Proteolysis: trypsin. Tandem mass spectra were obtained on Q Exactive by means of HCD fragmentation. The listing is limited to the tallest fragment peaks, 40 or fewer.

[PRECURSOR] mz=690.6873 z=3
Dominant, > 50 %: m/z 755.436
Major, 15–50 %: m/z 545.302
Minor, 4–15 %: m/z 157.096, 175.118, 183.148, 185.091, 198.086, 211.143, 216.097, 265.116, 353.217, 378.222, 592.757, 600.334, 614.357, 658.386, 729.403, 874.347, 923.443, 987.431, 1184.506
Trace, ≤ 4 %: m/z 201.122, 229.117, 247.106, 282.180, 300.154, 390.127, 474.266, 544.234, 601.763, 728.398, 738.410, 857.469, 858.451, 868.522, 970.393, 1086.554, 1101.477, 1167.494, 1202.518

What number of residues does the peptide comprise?
It contains 20 residues.

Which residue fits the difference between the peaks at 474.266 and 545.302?
The two peaks differ by 71.036; this matches alanine (A), residue mass 71.037.

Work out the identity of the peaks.
a2 at 157.096, y1 at 175.118, int. IP-CO at 183.148, b2 at 185.091, int. SQ-H2O at 198.086, int. DL-CO at 201.122, int. IP at 211.143, int. SQ at 216.097, int. DL at 229.117, int. PIA at 282.180, int. AVE at 300.154, int. PIAA at 353.217, y7^2 at 378.222, y4 at 474.266, b6 at 544.234, y5 at 545.302, y6 at 658.386, y7-NH3 at 738.410, y7 at 755.436, y8 at 868.522, b9 at 874.347, b10 at 987.431, b11 at 1101.477, b12-H2O at 1184.506, b12 at 1202.518

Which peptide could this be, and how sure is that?
SPSTGNSQDLNTIPIAAVER
Confidence: secure, 99%

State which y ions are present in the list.
y1, y4, y5, y6, y7 and y8.

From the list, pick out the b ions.
b2, b6, b9, b10, b11 and b12.

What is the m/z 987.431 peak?
The ion observed at m/z 987.431 is b10. It represents the first 10 residues (SPSTGNSQDL), charge 1+.

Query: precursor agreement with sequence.
Theoretical m/z 690.6869; mass error +0.6 ppm.